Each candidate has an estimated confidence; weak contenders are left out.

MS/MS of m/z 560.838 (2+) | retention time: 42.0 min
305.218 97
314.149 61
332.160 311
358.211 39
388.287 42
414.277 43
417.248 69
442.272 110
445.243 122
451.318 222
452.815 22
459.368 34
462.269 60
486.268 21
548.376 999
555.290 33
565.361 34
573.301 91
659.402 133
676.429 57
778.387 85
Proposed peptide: SPFLQPK(tmtpro), high, 95%
Modified residues: a TMTpro tag on K7
Elemental formula: C47[13C]7H86N10[15N]2O13
Explained intensity: 80%
Cleavages seen: 4 of 6
Source protein: FYVE and coiled-coil domain-containing protein 1 (FYCO1, Q9BQS8)
Organism: Homo sapiens
Observed mass: 1119.661 Da
Order not shown by the fragments: S1-F3
Fragment assignments:
y2	548.376
b3	332.160
y1	451.318
y3-NH3	659.402
b4	445.243
b5	573.301
a4	417.248
b3-H2O	314.149
y3	676.429
PFL internal	358.211
b5-H2O	555.290
PFLQ internal	486.268

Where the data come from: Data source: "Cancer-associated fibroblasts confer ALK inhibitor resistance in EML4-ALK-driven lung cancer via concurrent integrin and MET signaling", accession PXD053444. This one is from Homo sapiens. Urea lysis, reduction/alkylation, Lys-C digestion, TMTpro 16-plex labelling, pooling, high-pH reversed-phase fractionation into 24 concatenated fractions; nanoLC C18 120-min gradient, Q Exactive HF-X, top-20 DDA. Experimental condition: run type: fraction series; extract: whole proteome (no phospho-enrichment); tmt channels: vehicle (DMSO) or ALK inhibitor (AL1), monoculture or coculture with fibroblasts, 4 replicates each; fraction: 15.